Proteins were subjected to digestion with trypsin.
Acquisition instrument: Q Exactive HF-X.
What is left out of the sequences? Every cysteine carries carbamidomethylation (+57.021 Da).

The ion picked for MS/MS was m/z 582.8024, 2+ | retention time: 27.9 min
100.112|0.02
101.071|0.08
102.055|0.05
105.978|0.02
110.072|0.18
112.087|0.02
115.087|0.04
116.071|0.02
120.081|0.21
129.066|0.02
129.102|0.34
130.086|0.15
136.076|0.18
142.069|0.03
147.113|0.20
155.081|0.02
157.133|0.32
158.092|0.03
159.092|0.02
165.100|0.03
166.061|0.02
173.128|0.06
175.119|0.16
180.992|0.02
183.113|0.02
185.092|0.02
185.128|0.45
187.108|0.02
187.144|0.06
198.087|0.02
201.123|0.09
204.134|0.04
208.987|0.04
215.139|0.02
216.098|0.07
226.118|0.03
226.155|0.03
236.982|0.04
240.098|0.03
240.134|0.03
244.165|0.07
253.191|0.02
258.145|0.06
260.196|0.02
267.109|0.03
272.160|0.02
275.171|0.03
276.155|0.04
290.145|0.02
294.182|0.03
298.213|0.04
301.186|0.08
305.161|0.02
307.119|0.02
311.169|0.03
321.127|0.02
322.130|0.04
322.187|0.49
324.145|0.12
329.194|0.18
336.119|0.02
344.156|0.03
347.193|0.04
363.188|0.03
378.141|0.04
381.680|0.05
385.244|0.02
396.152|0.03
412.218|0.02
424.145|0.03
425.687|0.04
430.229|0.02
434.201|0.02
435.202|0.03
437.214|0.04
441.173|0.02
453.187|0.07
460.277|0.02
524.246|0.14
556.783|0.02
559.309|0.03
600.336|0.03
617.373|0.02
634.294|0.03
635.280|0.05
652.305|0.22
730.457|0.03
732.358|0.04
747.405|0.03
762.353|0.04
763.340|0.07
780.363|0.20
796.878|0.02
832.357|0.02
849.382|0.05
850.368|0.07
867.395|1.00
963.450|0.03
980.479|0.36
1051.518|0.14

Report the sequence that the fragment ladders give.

With m/z 582.8024 and charge 2+, the precursor has a neutral mass of 1163.590 Da.

y series, read from the C-terminus, starting from water plus a proton (19.018):
y1 175.119: +156.101 = R
y2 322.187: +147.068 = F
y3 437.214: +115.027 = D
y4 524.246: +87.032 = S
y5 652.305: +128.059 = Q
y6 780.363: +128.058 = Q
y7 867.395: +87.032 = S
y8 980.479: +113.084 = L/I
y9 1051.518: +71.039 = A
Difference between MH+ and the last y ion: 113.08 = L/I

b ladder as read from the N-terminus, with a proton (1.007) as the base:
b2 185.128: +184.121 = a gap that could be A + L/I
b3 298.213: +113.085 = L/I
b4 385.244: +87.031 = S

The peptide in the match is LAISQQSDFR, at 1163.593 Da by calculation. The steps do not tell L from I, so the letters chosen there are not shown by the ladders.

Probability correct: 0.99
Ions assigned: 175.119 is y1, 322.187 is y2, 437.214 is y3, 524.246 is y4, 652.305 is y5, 780.363 is y6, 867.395 is y7, 434.201 is y7^2, 980.479 is y8, 1051.518 is y9, 185.128 is b2, 298.213 is b3, 385.244 is b4, 158.092 is y1-NH3, 305.161 is y2-NH3, 634.294 is y5-H2O, 635.280 is y5-NH3, 762.353 is y6-H2O, 763.340 is y6-NH3, 381.680 is y6-H2O^2, 849.382 is y7-H2O, 850.368 is y7-NH3, 425.687 is y7-NH3^2, 963.450 is y8-NH3, 157.133 is a2, 173.128 is internal IS-CO, 183.113 is internal IS-H2O, 198.087 is internal SQ-H2O, 201.123 is internal IS, 216.098 is internal SQ, 272.160 is internal AIS, 344.156 is internal SQQ, 101.071 is imm Q, 112.087 is imm R-NH3, 120.081 is imm F